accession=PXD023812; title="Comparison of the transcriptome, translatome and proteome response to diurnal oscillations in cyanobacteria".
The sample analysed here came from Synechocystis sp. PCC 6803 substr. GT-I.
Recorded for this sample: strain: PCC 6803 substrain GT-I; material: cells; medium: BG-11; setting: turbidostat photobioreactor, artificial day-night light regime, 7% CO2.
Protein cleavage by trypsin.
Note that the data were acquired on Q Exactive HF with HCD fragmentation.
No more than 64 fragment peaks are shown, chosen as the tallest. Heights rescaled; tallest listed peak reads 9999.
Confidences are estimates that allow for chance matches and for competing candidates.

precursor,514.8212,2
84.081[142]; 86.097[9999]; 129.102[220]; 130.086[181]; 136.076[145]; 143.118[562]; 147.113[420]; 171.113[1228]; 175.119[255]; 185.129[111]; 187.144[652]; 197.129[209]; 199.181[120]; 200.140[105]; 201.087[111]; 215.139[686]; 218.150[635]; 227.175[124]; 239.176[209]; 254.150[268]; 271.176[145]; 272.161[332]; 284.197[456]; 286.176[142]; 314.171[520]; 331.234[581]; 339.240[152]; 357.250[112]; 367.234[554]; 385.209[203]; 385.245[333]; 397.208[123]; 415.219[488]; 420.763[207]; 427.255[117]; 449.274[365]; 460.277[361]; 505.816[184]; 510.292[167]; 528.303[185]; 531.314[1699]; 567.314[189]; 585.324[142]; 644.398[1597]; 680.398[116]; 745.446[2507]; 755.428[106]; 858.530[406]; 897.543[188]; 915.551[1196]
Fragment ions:
84.08: Imm-K-NH3
86.10: Imm-L/I
129.10: y1-H2O
130.09: y1-NH3
143.12: a2
147.11: y1
171.11: b2
185.13: int. IA
187.14: int. LT-CO
197.13: int. LT-H2O
200.14: y2-H2O
201.09: int. AE
215.14: int. LT
218.15: y2
254.15: int. GLT-H2O
272.16: int. GLT
284.20: b3
286.18: int. TIA
314.17: int. IAE
331.23: y3
357.25: a4
367.23: b4-H2O
385.21: int. AEIA
385.25: b4
415.22: int. TIAE
420.76: y8-H2O^2+
427.26: int. IAEI
449.27: y9-H2O^2+
460.28: y4
505.82: p-H2O^2+
531.31: y5
644.40: y6
680.40: b7-H2O
745.45: y7
858.53: y8
897.54: y9-H2O
915.55: y9
Peptide matches: {"LGLTIAEIAK": "99%"}
Error: +0.1 ppm
Matched intensity: 93%
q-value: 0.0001
Residues the ladder does not order: none